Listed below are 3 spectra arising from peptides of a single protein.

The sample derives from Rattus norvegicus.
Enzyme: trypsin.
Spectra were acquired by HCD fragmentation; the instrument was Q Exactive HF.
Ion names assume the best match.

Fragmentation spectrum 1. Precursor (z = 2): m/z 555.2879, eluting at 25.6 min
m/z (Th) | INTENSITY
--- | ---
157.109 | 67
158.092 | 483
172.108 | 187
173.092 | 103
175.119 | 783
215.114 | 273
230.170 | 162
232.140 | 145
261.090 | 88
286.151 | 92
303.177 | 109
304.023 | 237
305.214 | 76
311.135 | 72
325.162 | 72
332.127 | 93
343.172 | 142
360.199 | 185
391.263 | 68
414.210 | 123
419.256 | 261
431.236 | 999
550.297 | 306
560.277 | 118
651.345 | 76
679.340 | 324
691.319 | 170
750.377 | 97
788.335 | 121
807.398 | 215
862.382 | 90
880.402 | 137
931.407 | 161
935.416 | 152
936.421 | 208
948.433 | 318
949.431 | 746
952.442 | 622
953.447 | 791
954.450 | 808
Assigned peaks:
175.119	y1 +R
232.140	y2 +G
303.177	y3 +A
360.199	y4 +G
431.236	y5 +A
560.277	y6 +E
691.319	y7 +M
419.256	b1 +[TMTpro]-N
550.297	b2 +M
679.340	b3 +E
750.377	b4 +A
807.398	b5 +G
157.109	y1-H2O
158.092	y1-NH3
215.114	y2-NH3
286.151	y3-NH3
343.172	y4-NH3
414.210	y5-NH3
391.263	a1
651.345	a3
261.090	int ME
332.127	int MEA
305.214	intact tag
What it could be:
  [TMTpro]-NMEAGAGR [99%]

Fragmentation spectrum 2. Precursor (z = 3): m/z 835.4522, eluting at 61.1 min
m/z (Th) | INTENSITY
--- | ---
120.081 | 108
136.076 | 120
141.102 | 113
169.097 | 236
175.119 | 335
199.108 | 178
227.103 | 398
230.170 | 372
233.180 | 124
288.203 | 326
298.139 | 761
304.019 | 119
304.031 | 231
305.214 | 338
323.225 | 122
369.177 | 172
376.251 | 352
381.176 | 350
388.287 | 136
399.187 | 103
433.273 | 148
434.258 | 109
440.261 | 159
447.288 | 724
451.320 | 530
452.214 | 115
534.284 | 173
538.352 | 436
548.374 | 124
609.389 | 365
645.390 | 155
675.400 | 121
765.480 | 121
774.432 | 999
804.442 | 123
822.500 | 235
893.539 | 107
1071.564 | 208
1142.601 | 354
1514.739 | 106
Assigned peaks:
451.320	y1 +K[TMTpro]
538.352	y2 +S
609.389	y3 +A
765.480	y5 +GV
822.500	y6 +G
893.539	y7 +A
376.251	b1 +[TMTpro]-A
447.288	b2 +A
645.390	b4 +PT
774.432	b5 +E
1071.564	b8 +PAE
1142.601	b9 +A
141.102	int AP-CO
169.097	int AP
199.108	int PT
227.103	int EP
298.139	int EPA
369.177	int PAEA
399.187	int APTE
305.214	intact tag
What it could be:
  [TMTpro]-AAPTEPAEAPEATAAGGVASK[TMTpro] [99%]

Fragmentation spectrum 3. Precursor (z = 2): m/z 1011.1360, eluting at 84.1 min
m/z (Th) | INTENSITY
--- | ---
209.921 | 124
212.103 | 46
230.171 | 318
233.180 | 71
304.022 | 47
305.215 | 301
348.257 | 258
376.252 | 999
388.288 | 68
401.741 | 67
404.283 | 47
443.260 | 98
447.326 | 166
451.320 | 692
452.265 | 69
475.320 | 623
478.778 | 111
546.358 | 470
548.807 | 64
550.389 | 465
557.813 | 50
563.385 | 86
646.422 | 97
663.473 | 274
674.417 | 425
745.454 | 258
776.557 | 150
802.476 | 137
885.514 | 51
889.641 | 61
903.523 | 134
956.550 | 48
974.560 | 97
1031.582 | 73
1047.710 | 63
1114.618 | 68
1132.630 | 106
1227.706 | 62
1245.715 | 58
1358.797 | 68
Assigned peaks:
451.320	y1 +K[TMTpro]
550.389	y2 +V
663.473	y3 +I
776.557	y4 +L
889.641	y5 +L
1047.710	y7 +GT
376.252	b1 +[TMTpro]-A
475.320	b2 +V
546.358	b3 +A
674.417	b4 +Q
745.454	b5 +A
802.476	b6 +G
903.523	b7 +T
974.560	b8 +A
1031.582	b9 +G
1132.630	b10 +T
1245.715	b11 +L
1358.797	b12 +L
885.514	b7-H2O
956.550	b8-H2O
1114.618	b10-H2O
1227.706	b11-H2O
348.257	a1
447.326	a2
646.422	a4
305.215	intact tag
What it could be:
  [TMTpro]-AVAQAGTAGTLLIVK[TMTpro] [99%]

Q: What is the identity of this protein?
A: Triokinase/FMN cyclase (Tkfc, Q4KLZ6).

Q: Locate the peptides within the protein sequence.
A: AVAQAGTAGTLLIVK (95-109), AAPTEPAEAPEATAAGGVASK (352-372), NMEAGAGR (536-543).

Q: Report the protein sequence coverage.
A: Together they cover 44 out of 578 residues (8%).